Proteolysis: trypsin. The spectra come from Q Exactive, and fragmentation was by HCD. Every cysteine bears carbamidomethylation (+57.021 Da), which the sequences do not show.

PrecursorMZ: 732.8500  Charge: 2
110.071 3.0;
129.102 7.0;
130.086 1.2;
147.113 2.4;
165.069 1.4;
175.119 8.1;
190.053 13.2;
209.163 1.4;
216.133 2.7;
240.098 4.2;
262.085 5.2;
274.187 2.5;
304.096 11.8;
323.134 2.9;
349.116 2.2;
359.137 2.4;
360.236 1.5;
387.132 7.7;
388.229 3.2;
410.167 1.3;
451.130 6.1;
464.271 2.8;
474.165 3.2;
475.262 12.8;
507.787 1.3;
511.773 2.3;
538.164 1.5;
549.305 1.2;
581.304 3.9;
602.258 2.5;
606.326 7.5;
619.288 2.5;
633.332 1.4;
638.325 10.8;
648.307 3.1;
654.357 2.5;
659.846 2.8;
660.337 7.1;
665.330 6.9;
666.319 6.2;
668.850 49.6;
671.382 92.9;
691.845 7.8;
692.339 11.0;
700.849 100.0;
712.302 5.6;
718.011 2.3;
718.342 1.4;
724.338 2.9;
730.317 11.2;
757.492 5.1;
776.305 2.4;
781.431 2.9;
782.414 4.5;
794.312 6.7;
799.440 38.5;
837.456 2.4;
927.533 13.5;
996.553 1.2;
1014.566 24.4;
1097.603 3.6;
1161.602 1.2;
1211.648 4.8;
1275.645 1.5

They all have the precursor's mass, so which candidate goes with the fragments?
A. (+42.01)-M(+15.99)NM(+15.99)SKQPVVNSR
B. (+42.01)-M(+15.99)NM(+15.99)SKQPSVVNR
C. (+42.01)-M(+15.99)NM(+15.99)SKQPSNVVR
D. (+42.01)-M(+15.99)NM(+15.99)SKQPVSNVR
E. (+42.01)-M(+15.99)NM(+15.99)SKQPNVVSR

D fits best.

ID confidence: 99%
Peak assignments: 700.85 precursor-CH4SO++, 671.38 y(6), 799.44 y(7), 1014.57 y(9), 927.53 y(8), 190.05 b(1), 475.26 y(4), 304.10 b(2), 730.32 b(6)-CH4SO, 638.33 y(11)++, 175.12 y(1), 387.13 b(3)-CH4SO, 606.33 y(11)-CH4SO++, 794.31 b(6), 451.13 b(3), 262.09 int NM(+15.99), 1211.65 y(11)-CH4SO, 782.41 y(7)-NH3, 240.10 b(2)-CH4SO, 581.30 y(10)++, 1097.60 y(10)-CH4SO, 388.23 y(3), 474.17 b(4)-CH4SO, 781.43 y(7)-H2O, 724.34 precursor-NH3++, 464.27 y(8)++, 216.13 int SK, 602.26 b(5)-CH4SO, 274.19 y(2), 654.36 y(6)-NH3, 776.31 b(6)-H2O, 349.12 int NM(+15.99)S, 1275.65 y(11), 538.16 b(4), 507.79 y(9)++, 996.55 y(9)-H2O, 1161.60 y(10), 549.31 y(10)-CH4SO++